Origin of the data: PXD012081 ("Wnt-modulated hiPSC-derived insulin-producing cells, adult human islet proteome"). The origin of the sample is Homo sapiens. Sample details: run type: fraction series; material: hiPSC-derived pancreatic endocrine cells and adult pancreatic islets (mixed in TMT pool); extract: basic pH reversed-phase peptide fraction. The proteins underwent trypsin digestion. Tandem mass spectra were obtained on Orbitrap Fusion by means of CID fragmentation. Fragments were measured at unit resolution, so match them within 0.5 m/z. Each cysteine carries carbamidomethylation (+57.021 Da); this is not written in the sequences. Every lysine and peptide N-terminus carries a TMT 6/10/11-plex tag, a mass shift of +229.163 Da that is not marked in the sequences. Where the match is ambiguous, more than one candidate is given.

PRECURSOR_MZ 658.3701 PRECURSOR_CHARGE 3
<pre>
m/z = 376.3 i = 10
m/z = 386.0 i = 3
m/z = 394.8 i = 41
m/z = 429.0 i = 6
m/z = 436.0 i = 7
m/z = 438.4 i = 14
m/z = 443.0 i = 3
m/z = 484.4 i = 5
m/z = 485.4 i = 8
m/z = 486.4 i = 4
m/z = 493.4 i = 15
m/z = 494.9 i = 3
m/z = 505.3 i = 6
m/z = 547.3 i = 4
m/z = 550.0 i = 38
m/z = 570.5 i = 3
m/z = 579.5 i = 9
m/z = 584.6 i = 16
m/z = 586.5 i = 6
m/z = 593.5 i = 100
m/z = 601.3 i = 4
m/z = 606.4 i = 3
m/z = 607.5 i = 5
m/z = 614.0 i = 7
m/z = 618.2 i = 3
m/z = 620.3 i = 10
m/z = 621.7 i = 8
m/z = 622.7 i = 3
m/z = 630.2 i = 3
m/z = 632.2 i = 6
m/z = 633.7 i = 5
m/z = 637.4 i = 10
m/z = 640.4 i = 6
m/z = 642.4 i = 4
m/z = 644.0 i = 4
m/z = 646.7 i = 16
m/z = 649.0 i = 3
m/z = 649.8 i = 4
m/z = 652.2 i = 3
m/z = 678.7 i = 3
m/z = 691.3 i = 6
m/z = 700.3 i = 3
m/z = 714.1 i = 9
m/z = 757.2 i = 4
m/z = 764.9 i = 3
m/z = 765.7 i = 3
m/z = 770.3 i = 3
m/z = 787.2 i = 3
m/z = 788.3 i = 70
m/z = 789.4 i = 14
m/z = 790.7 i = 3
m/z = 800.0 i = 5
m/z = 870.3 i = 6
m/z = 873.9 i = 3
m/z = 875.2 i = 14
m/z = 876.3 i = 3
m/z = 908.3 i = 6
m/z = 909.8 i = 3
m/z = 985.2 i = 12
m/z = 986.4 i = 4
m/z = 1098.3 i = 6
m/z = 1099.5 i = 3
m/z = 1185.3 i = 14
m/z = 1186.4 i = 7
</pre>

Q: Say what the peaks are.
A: y1 at 376.3; b2 at 386.0; y5++ at 394.8; y6++ at 438.4; b8++ at 493.4; y2 at 505.3; b9++ at 550.0; b10-H2O++ or b10-NH3++ at 584.6; b10++ at 593.5; y3 at 620.3; y10++ at 637.4; y4 at 691.3; b5 at 700.3; b6 at 757.2; y5-H2O at 770.3; y5 at 788.3; y5 iso1 at 789.4; b7 at 870.3; y6 at 875.2; y6 iso1 at 876.3; b8 at 985.2; b8 iso1 at 986.4; b10 at 1185.3; b10 iso1 at 1186.4

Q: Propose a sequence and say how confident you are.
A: GVVTNGLDLSPADEK [99%]

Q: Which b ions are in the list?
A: b2, b5, b6, b7, b8, b9 and b10.